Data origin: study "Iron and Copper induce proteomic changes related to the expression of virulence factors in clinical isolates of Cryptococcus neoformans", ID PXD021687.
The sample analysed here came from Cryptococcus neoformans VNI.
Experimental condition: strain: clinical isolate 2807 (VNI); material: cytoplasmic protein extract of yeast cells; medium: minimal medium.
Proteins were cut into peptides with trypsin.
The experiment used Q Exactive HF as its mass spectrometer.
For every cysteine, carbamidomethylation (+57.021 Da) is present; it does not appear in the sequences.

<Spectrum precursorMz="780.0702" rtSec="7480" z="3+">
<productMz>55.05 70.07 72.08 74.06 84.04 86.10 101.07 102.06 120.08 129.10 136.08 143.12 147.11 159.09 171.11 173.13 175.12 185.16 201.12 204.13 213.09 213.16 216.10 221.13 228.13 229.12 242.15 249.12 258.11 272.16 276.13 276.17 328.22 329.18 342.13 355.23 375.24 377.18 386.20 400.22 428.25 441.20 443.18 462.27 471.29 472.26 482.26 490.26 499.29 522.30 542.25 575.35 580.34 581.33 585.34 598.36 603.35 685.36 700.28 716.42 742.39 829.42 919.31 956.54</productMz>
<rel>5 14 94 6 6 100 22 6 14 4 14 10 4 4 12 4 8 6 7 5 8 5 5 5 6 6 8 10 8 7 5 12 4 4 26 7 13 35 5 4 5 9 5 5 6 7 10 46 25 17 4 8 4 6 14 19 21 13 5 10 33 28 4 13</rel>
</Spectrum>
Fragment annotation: 175.12 (y1), 276.17 (y2), 375.24 (y3), 522.30 (y4), 685.36 (y5), 742.39 (y6), 829.42 (y7), 171.11 (b2), 272.16 (b3), 386.20 (b4), 499.29 (b5), 598.36 (b6), 482.26 (b5-NH3), 580.34 (b6-H2O), 581.33 (b6-NH3), 143.12 (a2), 471.29 (a5), 173.13 (VT-CO internal), 185.16 (LV-CO internal), 201.12 (VT internal), 213.09 (PD internal), 213.16 (LV internal), 216.10 (TN internal), 228.13 (NL internal), 229.12 (VE internal), 258.11 (EQ internal), 329.18 (TNL internal), 342.13 (PDE internal), 428.25 (VTNL internal), 441.20 (PDEV internal), 443.18 (TPDE internal), 70.07 (imm. P), 72.08 (imm. V), 74.06 (imm. T), 84.04 (imm. E-H2O), 86.10 (imm. L/I), 101.07 (imm. Q), 102.06 (imm. E), 120.08 (imm. F), 136.08 (imm. Y)
Possible peptides:
- AVTNLVEQTPDEVLSGYFVTR (prob. 0.99)
Formula: C104H164N26O35
Mass error: +1.5 ppm
Intensity explained: 72%
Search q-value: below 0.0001
From protein: Endothelin-converting enzyme (CNAG_03935, J9VP38)
Organism: Cryptococcus neoformans
Precursor neutral mass: 2337.189 Da
Order not shown by the fragments: A1-V2, E7-L14